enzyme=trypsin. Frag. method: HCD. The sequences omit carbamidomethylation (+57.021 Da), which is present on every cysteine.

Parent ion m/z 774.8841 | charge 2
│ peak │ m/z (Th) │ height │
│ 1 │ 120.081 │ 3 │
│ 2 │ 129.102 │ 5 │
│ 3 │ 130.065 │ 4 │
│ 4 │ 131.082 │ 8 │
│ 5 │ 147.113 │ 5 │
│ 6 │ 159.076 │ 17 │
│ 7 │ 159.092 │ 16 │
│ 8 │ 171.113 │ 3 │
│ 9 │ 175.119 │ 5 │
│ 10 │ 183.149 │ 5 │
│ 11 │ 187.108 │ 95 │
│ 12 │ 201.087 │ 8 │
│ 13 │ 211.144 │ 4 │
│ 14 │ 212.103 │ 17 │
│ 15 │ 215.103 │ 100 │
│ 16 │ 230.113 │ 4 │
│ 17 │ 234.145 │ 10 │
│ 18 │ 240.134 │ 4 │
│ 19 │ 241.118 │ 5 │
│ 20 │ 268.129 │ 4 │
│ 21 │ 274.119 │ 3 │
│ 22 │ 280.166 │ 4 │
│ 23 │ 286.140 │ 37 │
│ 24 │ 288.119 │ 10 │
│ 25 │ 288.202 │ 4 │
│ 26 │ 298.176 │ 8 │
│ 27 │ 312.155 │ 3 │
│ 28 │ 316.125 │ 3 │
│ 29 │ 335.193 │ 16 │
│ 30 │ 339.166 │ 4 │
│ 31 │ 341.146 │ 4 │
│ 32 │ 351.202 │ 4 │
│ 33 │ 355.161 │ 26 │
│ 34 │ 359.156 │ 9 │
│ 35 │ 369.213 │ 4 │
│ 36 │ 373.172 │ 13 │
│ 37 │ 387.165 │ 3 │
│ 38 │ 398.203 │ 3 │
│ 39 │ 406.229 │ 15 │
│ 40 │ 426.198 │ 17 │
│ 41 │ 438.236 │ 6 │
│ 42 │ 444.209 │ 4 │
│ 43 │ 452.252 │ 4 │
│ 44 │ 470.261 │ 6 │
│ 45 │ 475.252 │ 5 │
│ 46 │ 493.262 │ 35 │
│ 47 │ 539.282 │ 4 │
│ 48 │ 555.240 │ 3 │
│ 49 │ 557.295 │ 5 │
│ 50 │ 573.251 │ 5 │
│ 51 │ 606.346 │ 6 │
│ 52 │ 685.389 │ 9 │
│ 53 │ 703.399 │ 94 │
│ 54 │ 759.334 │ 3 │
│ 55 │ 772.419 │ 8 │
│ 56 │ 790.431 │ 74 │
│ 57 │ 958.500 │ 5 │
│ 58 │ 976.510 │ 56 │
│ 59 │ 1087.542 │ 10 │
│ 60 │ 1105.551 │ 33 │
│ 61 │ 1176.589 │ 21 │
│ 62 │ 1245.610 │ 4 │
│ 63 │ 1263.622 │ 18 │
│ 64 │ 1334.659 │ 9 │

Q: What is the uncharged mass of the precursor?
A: 1547.754 Da, obtained as 2 × (m/z − 1.00728).

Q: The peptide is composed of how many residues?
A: Residue count: 15.

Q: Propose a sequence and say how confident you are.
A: DVASAQ[Deamidated]WSPLSATSK
Conf.: very strong

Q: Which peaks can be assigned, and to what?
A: 129.102 [y1-H2O] | 131.082 [int. AS-CO] | 147.113 [y1] | 159.076 [int. AS] | 159.092 [imm(W)] | 171.113 [int. VA] | 183.149 [int. PL-CO] | 187.108 [a2] | 201.087 [int. AQ[Deamidated]] | 211.144 [int. PL] | 212.103 [int. ASA-H2O] | 215.103 [b2] | 230.113 [int. ASA] | 234.145 [y2] | 268.129 [b3-H2O] | 274.119 [int. WS] | 280.166 [int. SPL-H2O] | 286.140 [b3] | 288.119 [int. SAQ[Deamidated]] | 298.176 [int. SPL] | 335.193 [y3] | 355.161 [b4-H2O] | 359.156 [int. ASAQ[Deamidated]] | 369.213 [int. PLSA] | 373.172 [b4] | 387.165 [int. AQ[Deamidated]W] | 406.229 [y4] | 426.198 [b5-H2O] | 444.209 [b5] | 470.261 [int. PLSAT] | 475.252 [y5-H2O] | 493.262 [y5] | 555.240 [b6-H2O] | 557.295 [int. PLSATS] | 573.251 [b6] | 606.346 [y6] | 685.389 [y7-H2O] | 703.399 [y7] | 759.334 [b7] | 772.419 [y8-H2O] | 790.431 [y8] | 958.500 [y9-H2O] | 976.510 [y9] | 1087.542 [y10-H2O] | 1105.551 [y10] | 1176.589 [y11] | 1245.610 [y12-H2O] | 1263.622 [y12] | 1334.659 [y13]

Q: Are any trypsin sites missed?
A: No missed sites.

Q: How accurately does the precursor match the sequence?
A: m/z (calc) = 774.8807; error = +4.4 ppm.

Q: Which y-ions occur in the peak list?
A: y1, y2, y3, y4, y5, y6, y7, y8, y9, y10, y11, y12 and y13.

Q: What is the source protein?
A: Titin (TTN, Q8WZ42), residues 18277 to 18291.